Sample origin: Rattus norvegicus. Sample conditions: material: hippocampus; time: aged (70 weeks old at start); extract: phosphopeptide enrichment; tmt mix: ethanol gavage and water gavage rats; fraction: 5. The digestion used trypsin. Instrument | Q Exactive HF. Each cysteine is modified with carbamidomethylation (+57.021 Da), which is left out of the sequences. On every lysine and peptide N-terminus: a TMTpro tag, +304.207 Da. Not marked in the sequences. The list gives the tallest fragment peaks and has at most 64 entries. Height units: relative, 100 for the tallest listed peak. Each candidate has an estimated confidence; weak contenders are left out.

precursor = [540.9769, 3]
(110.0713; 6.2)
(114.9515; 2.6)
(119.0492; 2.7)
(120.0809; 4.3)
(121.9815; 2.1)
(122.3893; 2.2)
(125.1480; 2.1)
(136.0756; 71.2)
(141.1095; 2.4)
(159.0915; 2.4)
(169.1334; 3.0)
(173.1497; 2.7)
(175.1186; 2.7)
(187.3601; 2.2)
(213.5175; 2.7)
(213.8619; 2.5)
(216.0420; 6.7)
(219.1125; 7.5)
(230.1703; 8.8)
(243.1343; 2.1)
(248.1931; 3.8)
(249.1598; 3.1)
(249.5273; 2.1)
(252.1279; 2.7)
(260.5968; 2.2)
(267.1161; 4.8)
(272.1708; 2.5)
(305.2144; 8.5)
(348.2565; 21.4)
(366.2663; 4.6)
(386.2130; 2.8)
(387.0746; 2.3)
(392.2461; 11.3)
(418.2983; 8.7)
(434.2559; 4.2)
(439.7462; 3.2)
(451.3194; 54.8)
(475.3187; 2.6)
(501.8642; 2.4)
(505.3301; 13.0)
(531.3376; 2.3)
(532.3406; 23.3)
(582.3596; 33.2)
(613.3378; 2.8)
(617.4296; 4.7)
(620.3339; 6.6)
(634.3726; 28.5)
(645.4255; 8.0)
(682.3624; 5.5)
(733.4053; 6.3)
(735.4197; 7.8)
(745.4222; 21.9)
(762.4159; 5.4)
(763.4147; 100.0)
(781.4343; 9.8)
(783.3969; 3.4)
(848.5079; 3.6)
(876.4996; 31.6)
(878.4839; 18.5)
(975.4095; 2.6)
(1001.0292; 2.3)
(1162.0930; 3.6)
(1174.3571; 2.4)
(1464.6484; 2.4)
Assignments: 451.3194 -> y1 +K, 582.3596 -> y2 +M, 745.4222 -> y3 +Y, 392.2461 -> b1 +S, 505.3301 -> b2 +L, 634.3726 -> b3 +E, 763.4147 -> b4 +E, 876.4996 -> b5 +I, 735.4197 -> a4, 848.5079 -> a5, 243.1343 -> LE internal, 136.0756 -> imm Y, 305.2144 -> whole tag
Suggested sequence: SLEEIYMK
ID confidence: confident, 99%
Chemical formula: C61[13C]14H123N11[15N]4O21S; Calculated mass: 1619.9090 Da; Precursor error: -0.1 ppm; Matched intensity: 61%; Cleavages seen: 7 of 7; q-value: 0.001; Protein match: Protein IMPACT (Impact, Q5GFD9); Position in protein: 88-95; Taxon: Rattus norvegicus